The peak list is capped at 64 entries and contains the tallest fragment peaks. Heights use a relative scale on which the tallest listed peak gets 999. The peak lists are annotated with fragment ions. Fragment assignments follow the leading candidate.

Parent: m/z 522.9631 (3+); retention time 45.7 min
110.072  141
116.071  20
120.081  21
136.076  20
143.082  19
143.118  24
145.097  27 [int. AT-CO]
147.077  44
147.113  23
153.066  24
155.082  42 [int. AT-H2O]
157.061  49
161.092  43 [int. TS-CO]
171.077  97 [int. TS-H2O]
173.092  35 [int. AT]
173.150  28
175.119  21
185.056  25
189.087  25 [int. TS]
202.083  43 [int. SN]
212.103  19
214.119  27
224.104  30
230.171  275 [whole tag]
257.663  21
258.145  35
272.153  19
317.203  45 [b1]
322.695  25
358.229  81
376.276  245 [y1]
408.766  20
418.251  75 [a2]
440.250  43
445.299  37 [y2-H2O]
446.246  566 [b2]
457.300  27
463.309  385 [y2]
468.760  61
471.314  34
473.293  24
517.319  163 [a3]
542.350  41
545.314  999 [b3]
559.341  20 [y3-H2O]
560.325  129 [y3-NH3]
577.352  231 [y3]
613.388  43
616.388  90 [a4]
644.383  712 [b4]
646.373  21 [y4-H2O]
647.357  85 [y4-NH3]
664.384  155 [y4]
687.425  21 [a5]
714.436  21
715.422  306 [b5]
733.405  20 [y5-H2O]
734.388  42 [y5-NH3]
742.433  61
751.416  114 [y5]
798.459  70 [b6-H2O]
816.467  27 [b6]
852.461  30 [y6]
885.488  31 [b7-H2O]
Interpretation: (+229.16)-SEVVATSSNSK(+229.16)
Assignment confidence: 0.99
Modifications: a TMT 6/10/11-plex tag on the N-terminus and a TMT 6/10/11-plex tag on K11 | Formula: C60[13C]8H117N15[15N]2O24 | Calculated monoisotopic mass: 1565.8666 Da | Precursor mass error: +0.5 ppm | Cleavages seen: 10 of 10 | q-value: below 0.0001 | Organism: Drosophila melanogaster

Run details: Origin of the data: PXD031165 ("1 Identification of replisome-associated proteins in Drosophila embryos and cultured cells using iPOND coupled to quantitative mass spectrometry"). This one is from Drosophila melanogaster. Conditions of this sample: extract: iPOND streptavidin pull-down of EdU-labelled nascent chromatin; multiplexed conditions: EdU pulse and thymidine chase replicates. The protein sample was treated with trypsin for digestion. Fragmentation | HCD.